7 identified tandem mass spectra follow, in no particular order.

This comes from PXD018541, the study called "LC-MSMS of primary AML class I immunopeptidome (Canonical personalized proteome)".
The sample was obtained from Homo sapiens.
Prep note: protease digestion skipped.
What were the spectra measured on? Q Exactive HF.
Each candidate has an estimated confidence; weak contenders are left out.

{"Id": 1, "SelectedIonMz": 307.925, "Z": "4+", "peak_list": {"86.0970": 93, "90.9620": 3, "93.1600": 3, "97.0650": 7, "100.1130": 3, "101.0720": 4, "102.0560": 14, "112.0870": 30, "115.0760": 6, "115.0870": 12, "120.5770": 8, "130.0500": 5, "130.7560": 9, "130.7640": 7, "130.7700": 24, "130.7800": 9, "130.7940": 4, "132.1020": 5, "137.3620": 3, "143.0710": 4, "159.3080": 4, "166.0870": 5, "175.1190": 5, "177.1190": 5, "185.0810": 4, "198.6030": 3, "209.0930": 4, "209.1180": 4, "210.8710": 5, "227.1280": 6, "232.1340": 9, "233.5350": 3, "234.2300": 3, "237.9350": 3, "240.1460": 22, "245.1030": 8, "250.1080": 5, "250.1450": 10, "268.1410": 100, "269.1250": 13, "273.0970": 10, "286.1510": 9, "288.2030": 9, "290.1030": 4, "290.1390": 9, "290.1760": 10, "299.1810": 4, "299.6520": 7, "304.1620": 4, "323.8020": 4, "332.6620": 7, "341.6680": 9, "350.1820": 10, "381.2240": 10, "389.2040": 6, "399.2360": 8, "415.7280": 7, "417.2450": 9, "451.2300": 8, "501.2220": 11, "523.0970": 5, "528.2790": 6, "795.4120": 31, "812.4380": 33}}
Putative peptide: ERLERQERL
How sure: very strong
Elemental formula: C50H89N19O17
Share of listed intensity explained: 54%
Bonds covered: 6 of 8
Observed mass: 1227.671 Da
Peak assignments:
86.0970  L/I immonium
101.0720  Q immonium
102.0560  a(1)
112.0870  R-NH3 immonium
132.1020  y(1)
268.1410  b(2)-H2O
269.1250  b(2)-NH3
286.1510  b(2)
288.2030  y(2)
381.2240  b(3)-H2O
399.2360  b(3)
415.7280  y(6)²⁺
417.2450  y(3)
528.2790  b(4)
795.4120  b(6)-NH3
812.4380  b(6)

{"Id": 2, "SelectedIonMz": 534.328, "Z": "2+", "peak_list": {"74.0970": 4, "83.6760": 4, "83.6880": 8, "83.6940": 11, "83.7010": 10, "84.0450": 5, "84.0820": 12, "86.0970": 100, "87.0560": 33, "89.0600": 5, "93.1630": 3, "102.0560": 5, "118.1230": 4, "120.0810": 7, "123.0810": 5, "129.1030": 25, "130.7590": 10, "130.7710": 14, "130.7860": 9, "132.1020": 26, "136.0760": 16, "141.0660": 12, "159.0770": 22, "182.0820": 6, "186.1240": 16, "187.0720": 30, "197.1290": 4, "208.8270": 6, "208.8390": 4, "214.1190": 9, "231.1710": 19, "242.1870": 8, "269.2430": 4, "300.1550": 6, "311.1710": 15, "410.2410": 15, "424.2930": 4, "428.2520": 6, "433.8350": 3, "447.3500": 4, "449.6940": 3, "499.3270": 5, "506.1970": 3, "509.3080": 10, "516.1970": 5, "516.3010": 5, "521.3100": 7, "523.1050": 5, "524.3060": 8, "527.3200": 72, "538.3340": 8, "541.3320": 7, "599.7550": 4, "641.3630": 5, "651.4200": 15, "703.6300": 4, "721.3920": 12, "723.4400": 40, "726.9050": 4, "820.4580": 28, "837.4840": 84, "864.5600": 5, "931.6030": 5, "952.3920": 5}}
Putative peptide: GEIKVPVNVL
How sure: very strong
Elemental formula: C49H86N12O14
Share of listed intensity explained: 69%
Bonds covered: 7 of 9
Observed mass: 1066.641 Da
Peak assignments:
84.0450  E-H2O immonium
84.0820  K-NH3 immonium
86.0970  L/I immonium
87.0560  N immonium
102.0560  E immonium
132.1020  y(1)
159.0770  a(2)
186.1240  int. VN-CO
187.0720  b(2)
197.1290  int. VP
214.1190  int. VN
231.1710  y(2)
242.1870  int. IK
300.1550  b(3)
311.1710  int. PVN
410.2410  b(4)-H2O
424.2930  int. KVPV
428.2520  b(4)
499.3270  a(5)
509.3080  b(5)-H2O
524.3060  y(5)-NH3
527.3200  b(5)
541.3320  y(5)
723.4400  b(7)
820.4580  b(8)-NH3
837.4840  b(8)
864.5600  y(8)-NH3

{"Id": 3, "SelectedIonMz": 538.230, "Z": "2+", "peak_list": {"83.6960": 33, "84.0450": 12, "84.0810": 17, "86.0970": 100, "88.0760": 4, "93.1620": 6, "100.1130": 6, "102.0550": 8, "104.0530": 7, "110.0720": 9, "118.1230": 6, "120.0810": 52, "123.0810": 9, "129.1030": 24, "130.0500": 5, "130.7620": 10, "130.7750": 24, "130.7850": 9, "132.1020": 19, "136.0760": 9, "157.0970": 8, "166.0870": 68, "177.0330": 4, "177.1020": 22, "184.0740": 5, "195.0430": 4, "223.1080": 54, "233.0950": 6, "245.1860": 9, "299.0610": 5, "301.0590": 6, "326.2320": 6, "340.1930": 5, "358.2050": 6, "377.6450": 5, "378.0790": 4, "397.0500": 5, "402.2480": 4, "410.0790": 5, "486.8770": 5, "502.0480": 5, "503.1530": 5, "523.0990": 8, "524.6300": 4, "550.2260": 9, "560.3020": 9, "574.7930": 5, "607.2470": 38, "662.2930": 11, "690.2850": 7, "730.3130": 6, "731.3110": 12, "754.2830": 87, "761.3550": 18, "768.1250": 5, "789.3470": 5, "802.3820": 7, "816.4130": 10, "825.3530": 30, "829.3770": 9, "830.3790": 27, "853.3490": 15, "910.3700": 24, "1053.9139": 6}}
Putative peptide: DRYDGM(ox)VGF
How sure: very strong
Elemental formula: C46H66N12O16S
Share of listed intensity explained: 42%
Bonds covered: 5 of 8
Observed mass: 1074.445 Da
Peak assignments:
104.0530  M immonium
120.0810  F immonium
136.0760  Y immonium
166.0870  y(1)
223.1080  y(2)
377.6450  b(6)²⁺
550.2260  b(4)
607.2470  b(5)
690.2850  b(6)-CH4SO
754.2830  b(6)
825.3530  a(7)
853.3490  b(7)
910.3700  b(8)

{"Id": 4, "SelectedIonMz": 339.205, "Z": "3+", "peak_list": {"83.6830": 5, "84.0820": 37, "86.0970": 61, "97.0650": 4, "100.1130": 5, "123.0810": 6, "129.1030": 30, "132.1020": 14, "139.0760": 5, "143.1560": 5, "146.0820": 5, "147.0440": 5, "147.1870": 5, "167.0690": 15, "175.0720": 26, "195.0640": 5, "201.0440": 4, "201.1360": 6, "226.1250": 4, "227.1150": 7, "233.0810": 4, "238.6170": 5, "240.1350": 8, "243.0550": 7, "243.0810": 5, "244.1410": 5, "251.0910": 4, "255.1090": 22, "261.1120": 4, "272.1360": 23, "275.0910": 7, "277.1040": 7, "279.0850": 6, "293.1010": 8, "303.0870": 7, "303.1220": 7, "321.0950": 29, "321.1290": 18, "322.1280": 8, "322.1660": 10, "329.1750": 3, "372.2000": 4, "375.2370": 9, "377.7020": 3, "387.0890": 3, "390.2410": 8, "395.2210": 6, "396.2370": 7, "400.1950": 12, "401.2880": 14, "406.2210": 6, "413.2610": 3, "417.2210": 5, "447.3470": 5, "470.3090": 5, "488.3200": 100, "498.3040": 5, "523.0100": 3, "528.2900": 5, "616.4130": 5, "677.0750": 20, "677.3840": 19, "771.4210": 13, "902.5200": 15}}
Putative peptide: DRQKSRIL
How sure: very strong
Elemental formula: C42H78N16O13
Share of listed intensity explained: 45%
Bonds covered: 6 of 7
Observed mass: 1014.593 Da
Peak assignments:
84.0820  K-NH3 immonium
86.0970  L/I immonium
132.1020  y(1)
244.1410  a(2)
255.1090  b(2)-NH3
272.1360  b(2)
372.2000  a(3)
377.7020  b(6)-NH3²⁺
400.1950  b(3)
401.2880  y(3)
413.2610  int. RQK
470.3090  y(4)-H2O
488.3200  y(4)
528.2900  b(4)
616.4130  y(5)
771.4210  b(6)

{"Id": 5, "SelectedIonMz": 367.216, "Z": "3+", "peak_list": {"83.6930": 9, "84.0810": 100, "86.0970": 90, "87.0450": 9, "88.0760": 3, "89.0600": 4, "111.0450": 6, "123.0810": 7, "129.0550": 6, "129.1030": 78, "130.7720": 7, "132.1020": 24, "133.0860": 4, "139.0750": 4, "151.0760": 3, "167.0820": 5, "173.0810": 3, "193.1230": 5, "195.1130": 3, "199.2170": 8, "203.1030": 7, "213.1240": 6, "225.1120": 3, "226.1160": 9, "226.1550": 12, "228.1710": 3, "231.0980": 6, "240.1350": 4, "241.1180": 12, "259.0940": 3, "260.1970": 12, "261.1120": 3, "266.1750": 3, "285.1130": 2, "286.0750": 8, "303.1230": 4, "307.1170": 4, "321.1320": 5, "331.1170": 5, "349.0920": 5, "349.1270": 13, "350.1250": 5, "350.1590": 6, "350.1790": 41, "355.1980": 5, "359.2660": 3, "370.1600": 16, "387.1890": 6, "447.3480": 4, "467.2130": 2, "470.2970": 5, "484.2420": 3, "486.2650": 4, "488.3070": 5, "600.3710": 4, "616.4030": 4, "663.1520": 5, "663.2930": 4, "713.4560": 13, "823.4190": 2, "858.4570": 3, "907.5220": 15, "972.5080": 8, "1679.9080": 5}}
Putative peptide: KEEPKEVKL
How sure: very strong
Elemental formula: C49H86N12O16
Share of listed intensity explained: 45%
Bonds covered: 6 of 8
Observed mass: 1098.626 Da
Peak assignments:
84.0810  K-NH3 immonium
86.0970  L/I immonium
132.1020  y(1)
240.1350  b(2)-H2O
241.1180  b(2)-NH3
260.1970  y(2)
355.1980  int. EPK
359.2660  y(3)
370.1600  b(3)-NH3
387.1890  b(3)
467.2130  b(4)-NH3
470.2970  y(4)-H2O
484.2420  b(4)
488.3070  y(4)
616.4030  y(5)
713.4560  y(6)
823.4190  b(7)-NH3

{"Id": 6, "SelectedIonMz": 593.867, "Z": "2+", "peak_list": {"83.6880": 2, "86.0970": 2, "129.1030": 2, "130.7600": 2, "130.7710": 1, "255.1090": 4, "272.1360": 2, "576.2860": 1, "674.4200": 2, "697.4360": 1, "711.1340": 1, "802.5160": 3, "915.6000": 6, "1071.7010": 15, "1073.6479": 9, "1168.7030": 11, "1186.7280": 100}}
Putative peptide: DRLKAIRTTL
How sure: very strong
Elemental formula: C51H95N17O15
Share of listed intensity explained: 82%
Bonds covered: 5 of 9
Observed mass: 1185.719 Da
Peak assignments:
86.0970  L/I immonium
255.1090  b(2)-NH3
272.1360  b(2)
674.4200  y(6)
697.4360  b(6)
802.5160  y(7)
915.6000  y(8)
1071.7010  y(9)
1186.7280  prec

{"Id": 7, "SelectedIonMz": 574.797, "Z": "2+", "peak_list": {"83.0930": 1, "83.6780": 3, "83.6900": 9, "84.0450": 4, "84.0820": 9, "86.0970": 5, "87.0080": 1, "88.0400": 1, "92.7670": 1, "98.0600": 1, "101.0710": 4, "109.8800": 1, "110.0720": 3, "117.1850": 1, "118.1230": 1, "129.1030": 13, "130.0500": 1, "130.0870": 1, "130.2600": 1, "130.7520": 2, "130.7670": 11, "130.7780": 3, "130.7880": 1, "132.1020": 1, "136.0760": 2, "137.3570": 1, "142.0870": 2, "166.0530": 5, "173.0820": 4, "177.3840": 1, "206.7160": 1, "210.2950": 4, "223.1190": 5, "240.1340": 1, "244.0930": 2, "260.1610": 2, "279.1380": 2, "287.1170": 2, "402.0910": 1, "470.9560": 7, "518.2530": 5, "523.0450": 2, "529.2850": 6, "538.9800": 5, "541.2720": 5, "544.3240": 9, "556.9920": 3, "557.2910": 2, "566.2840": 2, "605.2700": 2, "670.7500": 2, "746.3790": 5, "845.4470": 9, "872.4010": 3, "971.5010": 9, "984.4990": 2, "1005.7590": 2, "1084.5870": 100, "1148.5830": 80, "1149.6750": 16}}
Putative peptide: M(ox)RVSDRQQL
How sure: strong
Elemental formula: C45H81N17O16S
Share of listed intensity explained: 34%
Bonds covered: 5 of 8
Observed mass: 1147.579 Da
Peak assignments:
84.0450  Q-NH3 immonium
86.0970  L/I immonium
88.0400  D immonium
101.0710  Q immonium
132.1020  y(1)
260.1610  y(2)
287.1170  b(2)-NH3
541.2720  b(5)-CH4SO
544.3240  y(4)
566.2840  prec-NH3²⁺
605.2700  b(5)
746.3790  y(6)
845.4470  y(7)
872.4010  b(7)-NH3
1148.5830  prec